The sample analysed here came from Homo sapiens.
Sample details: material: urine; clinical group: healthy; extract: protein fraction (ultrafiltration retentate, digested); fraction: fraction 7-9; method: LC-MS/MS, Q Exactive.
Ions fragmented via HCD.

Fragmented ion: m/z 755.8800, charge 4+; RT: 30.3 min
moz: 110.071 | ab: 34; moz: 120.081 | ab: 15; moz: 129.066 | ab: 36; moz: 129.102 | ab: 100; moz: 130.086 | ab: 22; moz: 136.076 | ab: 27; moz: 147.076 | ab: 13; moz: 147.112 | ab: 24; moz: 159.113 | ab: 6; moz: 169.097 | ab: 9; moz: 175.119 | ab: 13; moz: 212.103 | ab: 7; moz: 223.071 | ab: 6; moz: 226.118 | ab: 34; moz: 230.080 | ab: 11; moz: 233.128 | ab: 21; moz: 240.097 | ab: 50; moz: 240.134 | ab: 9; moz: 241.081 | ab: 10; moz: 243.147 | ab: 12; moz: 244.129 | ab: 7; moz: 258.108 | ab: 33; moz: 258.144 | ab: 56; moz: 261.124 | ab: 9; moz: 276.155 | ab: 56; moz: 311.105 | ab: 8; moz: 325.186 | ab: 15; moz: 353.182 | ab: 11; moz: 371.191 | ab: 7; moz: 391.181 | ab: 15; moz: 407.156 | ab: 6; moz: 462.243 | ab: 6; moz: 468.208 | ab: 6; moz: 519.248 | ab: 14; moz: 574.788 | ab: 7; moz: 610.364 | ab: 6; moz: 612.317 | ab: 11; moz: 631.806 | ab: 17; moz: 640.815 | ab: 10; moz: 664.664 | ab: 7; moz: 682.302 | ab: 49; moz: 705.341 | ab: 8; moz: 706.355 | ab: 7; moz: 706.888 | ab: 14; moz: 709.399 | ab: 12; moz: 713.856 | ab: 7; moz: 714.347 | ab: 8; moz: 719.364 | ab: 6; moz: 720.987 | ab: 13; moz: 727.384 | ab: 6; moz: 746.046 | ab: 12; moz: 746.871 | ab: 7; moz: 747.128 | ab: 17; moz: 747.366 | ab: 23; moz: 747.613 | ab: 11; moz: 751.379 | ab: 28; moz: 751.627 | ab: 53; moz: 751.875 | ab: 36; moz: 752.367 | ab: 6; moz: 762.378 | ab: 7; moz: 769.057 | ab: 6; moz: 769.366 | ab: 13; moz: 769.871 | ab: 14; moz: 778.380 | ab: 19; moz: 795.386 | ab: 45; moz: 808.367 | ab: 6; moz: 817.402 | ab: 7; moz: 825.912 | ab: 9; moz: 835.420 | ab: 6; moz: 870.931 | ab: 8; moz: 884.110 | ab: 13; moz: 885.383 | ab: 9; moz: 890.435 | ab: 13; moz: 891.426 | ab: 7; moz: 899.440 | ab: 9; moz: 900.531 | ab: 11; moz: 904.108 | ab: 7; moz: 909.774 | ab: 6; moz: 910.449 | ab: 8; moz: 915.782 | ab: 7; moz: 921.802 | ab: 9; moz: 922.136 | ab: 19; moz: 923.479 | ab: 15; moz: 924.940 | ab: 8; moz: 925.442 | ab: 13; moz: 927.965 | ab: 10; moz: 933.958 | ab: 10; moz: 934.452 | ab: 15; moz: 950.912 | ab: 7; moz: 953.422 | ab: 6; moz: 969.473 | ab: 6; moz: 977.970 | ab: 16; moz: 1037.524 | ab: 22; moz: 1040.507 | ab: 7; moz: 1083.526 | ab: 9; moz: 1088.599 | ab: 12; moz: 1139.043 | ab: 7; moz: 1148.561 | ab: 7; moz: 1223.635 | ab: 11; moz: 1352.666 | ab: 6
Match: EQLDKIQSSHNFQLESVNKLYQDEK
ID confidence: 99%
Modified residues: none
Calculated mass: 3019.4887 Da
Precursor mass error: +0.7 ppm
Share of listed intensity explained: 67%
Backbone bonds with an ion: 17 of 24
Protein: Golgi membrane protein 1 (GOLM1, Q8NBJ4)
Protein positions: 79-103
Precursor neutral mass: 3019.491 Da
Stretches of unproven order: E1-Q2, D4-Q7, S16-V17, Y21-Q22
Identified fragments: 110.071: H immonium, 120.081: F immonium, 129.102: y1-H2O, 130.086: y1-NH3, 136.076: Y immonium, 147.112: y1, 240.097: b2-H2O, 241.081: b2-NH3, 243.147: int NK, 244.129: int DK, 258.108: b2, 258.144: y2-H2O, 276.155: y2, 353.182: b3-H2O, 371.191: b3, 391.181: y3, 407.156: int YQD, 462.243: y7 2+, 468.208: b4-H2O, 574.788: b10-H2O 2+, 612.317: y10 2+, 631.806: b11-H2O 2+, 640.815: b11 2+, 664.664: y16 3+, 682.302: y5, 705.341: b12-H2O 2+, 714.347: b12 2+, 751.379: parent-H2O 4+, 751.627: parent-NH3 4+, 751.875: parent-NH3 4+ isotope, 769.366: b13-H2O 2+, 769.871: b13-NH3 2+, 778.380: b13 2+, 795.386: y6, 825.912: b14-H2O 2+, 870.931: y14 2+, 884.110: y22 3+, 890.435: b15-H2O 2+, 899.440: b15 2+, 915.782: b23 3+, 921.802: y23 3+, 922.136: y23 3+ isotope, 923.479: y7, 927.965: y15 2+, 933.958: b16-H2O 2+, 934.452: b16-NH3 2+, 1037.524: y8, 1040.507: b18-H2O 2+, 1083.526: y18 2+, 1139.043: y19-NH3 2+, 1148.561: b10-H2O, 1223.635: y10, 1352.666: y11